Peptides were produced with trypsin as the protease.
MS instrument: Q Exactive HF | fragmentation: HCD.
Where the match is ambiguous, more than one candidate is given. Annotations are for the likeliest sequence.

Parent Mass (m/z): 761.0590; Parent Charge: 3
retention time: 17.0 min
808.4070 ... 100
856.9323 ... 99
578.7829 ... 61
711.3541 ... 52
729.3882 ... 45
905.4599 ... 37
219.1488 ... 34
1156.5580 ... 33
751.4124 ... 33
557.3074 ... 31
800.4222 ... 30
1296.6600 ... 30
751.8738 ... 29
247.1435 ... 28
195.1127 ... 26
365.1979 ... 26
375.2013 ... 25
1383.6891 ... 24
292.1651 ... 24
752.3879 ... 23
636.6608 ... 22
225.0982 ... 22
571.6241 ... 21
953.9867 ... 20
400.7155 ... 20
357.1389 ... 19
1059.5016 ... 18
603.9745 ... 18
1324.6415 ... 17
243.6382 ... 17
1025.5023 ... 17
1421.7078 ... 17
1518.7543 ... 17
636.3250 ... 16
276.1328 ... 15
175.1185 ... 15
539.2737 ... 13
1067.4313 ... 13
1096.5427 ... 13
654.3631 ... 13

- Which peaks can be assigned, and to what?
  y1 +R = 175.1185, y6 = 729.3882, y6++ = 365.1979, y7 +A = 800.4222, y7++ = 400.7155, y10 +SGD = 1059.5016, y11 +P = 1156.5580, y11++ = 578.7829, y13 +PA = 1324.6415, y14 +P = 1421.7078, y14++ = 711.3541, y15 +P = 1518.7543, y16++ +P = 808.4070, y17++ +P = 856.9323, y18++ +P = 905.4599, y19++ +P = 953.9867, y19+++ = 636.3250, b2 +VF = 247.1435, b3 +Q = 375.2013, a2 = 219.1488, internal PP = 195.1127, internal FQ = 276.1328, internal PPP = 292.1651, internal PSGD = 357.1389, internal PPPPPA = 557.3074, y19+++ iso1 = 636.6608

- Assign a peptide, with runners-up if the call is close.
  VFQPPPPPPPAPSGDAPAEKER
Match confidence: very high, 99%